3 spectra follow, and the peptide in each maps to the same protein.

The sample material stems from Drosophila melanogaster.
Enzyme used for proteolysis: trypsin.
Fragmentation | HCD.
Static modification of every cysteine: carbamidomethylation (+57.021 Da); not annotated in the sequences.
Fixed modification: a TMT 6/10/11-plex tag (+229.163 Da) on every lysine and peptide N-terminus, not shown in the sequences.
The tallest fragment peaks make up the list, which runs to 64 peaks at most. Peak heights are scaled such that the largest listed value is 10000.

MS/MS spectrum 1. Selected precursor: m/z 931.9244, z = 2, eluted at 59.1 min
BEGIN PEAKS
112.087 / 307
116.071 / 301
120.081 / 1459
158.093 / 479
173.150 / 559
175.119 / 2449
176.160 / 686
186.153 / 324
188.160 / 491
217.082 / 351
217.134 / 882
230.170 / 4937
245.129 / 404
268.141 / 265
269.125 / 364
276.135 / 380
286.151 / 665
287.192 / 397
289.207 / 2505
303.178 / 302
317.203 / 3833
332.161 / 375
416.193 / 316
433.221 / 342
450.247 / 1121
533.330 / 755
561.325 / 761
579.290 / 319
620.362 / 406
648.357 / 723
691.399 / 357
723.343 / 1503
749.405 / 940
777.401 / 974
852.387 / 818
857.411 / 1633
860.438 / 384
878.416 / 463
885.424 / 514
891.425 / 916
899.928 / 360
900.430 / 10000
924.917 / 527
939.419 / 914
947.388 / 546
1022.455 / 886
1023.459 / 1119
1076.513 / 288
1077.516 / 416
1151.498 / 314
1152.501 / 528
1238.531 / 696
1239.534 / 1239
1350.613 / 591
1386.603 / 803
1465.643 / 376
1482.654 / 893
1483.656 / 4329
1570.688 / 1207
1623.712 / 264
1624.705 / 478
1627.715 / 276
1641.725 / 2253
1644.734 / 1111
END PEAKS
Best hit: SPFSEM[+15.9949]SEGSEFQR [99%]
Peaks accounted for:
- R-NH3 immonium, 112.087
- F immonium, 120.081
- y1-NH3, 158.093
- y1, 175.119
- cleaved tag, 230.170
- y2-NH3, 286.151
- a1, 289.207
- y2, 303.178
- b1, 317.203
- PFS internal, 332.161
- y3-NH3, 433.221
- y3, 450.247
- a3, 533.330
- b3, 561.325
- y4, 579.290
- a4, 620.362
- b4, 648.357
- y6, 723.343
- a5, 749.405
- b5, 777.401
- y7, 852.387
- b6-CH4SO, 860.438
- precursor-CH4SO++, 899.928
- y8, 939.419
- y9-CH4SO, 1022.455
- y9-CH4SO 13C, 1023.459
- b8-CH4SO, 1076.513
- y10-CH4SO, 1151.498
- y11-CH4SO, 1238.531
- y13-CH4SO, 1482.654

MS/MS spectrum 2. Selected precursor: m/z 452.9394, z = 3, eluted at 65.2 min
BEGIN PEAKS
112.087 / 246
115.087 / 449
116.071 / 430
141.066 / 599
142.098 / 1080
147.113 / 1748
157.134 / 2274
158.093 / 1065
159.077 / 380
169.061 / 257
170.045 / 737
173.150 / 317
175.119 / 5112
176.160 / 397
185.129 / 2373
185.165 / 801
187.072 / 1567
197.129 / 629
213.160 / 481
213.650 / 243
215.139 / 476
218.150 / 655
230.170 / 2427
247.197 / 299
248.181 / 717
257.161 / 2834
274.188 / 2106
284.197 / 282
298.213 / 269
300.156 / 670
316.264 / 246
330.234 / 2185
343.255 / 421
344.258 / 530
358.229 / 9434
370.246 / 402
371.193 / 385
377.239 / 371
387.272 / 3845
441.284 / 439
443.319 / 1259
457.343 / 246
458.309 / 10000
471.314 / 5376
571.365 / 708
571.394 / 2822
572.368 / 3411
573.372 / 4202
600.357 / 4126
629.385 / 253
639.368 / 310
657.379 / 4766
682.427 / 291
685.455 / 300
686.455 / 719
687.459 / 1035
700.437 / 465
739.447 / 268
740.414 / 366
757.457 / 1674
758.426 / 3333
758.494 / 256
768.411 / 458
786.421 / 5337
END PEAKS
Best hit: QLEGEIAIVR [99%]
Peaks accounted for:
- R-NH3 immonium, 112.087
- IA-CO internal, 157.134
- y1-NH3, 158.093
- EG-CO internal, 159.077
- EG-H2O internal, 169.061
- y1, 175.119
- IA internal, 185.129
- IV-CO internal, 185.165
- EG internal, 187.072
- IV internal, 213.160
- cleaved tag, 230.170
- y2-NH3, 257.161
- y2, 274.188
- AIV internal, 284.197
- IAI internal, 298.213
- LEG internal, 300.156
- a1, 330.234
- b1, 358.229
- y3-NH3, 370.246
- GEIA internal, 371.193
- y3, 387.272
- y4-NH3, 441.284
- a2, 443.319
- y4, 458.309
- b2, 471.314
- y5, 571.394
- a3, 572.368
- b3, 600.357
- a4, 629.385
- b4-H2O, 639.368
- b4, 657.379
- y6-H2O, 682.427
- y6, 700.437
- y7-H2O, 739.447
- y7, 757.457
- a5, 758.426
- b5-H2O, 768.411
- b5, 786.421

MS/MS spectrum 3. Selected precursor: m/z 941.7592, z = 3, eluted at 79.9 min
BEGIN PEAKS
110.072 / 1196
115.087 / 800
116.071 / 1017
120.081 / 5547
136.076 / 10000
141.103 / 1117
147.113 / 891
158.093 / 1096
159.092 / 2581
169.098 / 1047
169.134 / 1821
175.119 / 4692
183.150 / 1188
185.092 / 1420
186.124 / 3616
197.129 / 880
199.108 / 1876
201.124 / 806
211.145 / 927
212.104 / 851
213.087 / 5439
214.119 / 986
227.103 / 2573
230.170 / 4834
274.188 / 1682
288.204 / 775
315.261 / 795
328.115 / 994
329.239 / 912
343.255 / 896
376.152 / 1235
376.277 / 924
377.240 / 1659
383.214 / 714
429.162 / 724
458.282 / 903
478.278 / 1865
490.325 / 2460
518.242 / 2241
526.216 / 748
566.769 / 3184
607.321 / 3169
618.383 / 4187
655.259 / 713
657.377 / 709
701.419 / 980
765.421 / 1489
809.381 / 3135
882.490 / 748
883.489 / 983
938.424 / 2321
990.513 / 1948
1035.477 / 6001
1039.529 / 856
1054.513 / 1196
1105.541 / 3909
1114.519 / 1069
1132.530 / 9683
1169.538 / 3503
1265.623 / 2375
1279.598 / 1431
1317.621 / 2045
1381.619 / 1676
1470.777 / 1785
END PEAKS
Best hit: FLQM[+15.9949]SSDDPDYFPPESDEFGVR [99%]
Peaks accounted for:
- F immonium, 120.081
- Y immonium, 136.076
- y1-NH3, 158.093
- y1, 175.119
- DP-CO internal, 185.092
- PE-CO internal, 199.108
- DP internal, 213.087
- PE internal, 227.103
- cleaved tag, 230.170
- y2, 274.188
- DDP internal, 328.115
- PDY internal, 376.152
- b1, 377.240
- PESD internal, 429.162
- y4, 478.278
- b2, 490.325
- y9++, 518.242
- PPESD internal, 526.216
- y10++, 566.769
- y5, 607.321
- b3, 618.383
- PPESDE internal, 655.259
- b4-CH4SO, 701.419
- b4, 765.421
- y7, 809.381
- y8, 938.424
- b7-CH4SO, 990.513
- y9, 1035.477
- b7, 1054.513
- b8-CH4SO, 1105.541
- y10-H2O, 1114.519
- y10, 1132.530
- b8, 1169.538
- y11, 1279.598
- b10-CH4SO, 1317.621
- b10, 1381.619

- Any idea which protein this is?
  2-oxoglutarate dehydrogenase, mitochondrial (Ogdh1, A8JNU6).

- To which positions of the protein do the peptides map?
  FLQMSSDDPDYFPPESDEFGVR (791-812), SPFSEMSEGSEFQR (862-875), QLEGEIAIVR (912-921).

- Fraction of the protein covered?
  Residue count: 46 covered of 1105 total (4%).